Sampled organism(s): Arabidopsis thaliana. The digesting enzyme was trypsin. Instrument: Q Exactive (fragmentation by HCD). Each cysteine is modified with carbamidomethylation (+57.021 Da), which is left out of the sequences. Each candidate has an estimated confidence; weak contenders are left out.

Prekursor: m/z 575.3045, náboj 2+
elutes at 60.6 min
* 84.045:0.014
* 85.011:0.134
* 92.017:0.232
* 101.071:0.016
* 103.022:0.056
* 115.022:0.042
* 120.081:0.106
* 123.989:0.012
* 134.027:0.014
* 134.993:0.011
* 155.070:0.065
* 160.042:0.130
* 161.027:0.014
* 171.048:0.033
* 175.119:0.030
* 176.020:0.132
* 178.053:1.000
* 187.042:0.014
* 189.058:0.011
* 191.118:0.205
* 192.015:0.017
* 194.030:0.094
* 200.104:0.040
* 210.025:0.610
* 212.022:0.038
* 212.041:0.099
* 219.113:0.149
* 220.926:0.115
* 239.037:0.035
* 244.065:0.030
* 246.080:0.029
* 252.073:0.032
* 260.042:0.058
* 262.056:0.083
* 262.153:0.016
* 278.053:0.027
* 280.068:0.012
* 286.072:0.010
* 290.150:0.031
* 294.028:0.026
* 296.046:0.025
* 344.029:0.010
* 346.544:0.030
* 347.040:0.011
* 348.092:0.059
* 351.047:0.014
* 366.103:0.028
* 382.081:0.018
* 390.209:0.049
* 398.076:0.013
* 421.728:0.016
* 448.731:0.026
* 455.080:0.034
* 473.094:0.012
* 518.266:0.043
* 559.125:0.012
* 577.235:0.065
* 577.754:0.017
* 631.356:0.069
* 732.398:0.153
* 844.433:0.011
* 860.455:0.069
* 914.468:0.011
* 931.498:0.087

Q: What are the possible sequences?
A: AFAQTLQQSR
Reliability: 0.99

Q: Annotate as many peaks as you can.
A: y1 175.119 | y2 262.153 | y3 390.209 | y4 518.266 | y5 631.356 | y6 732.398 | y7 860.455 | y8 931.498 | b2 219.113 | b3 290.150 | y7-H2O++ 421.728 | y8-NH3 914.468 | a2 191.118 | imm Q-NH3 84.045 | imm Q 101.071 | imm F 120.081

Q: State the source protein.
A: Cell division control protein 48 homolog A (CDC48A, P54609), residues 761 to 770 (not unique: other genes encoding it, 7).

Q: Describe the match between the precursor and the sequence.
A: +0.5 ppm, based on a calculated m/z of 575.3042.

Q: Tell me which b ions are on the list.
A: b2 and b3.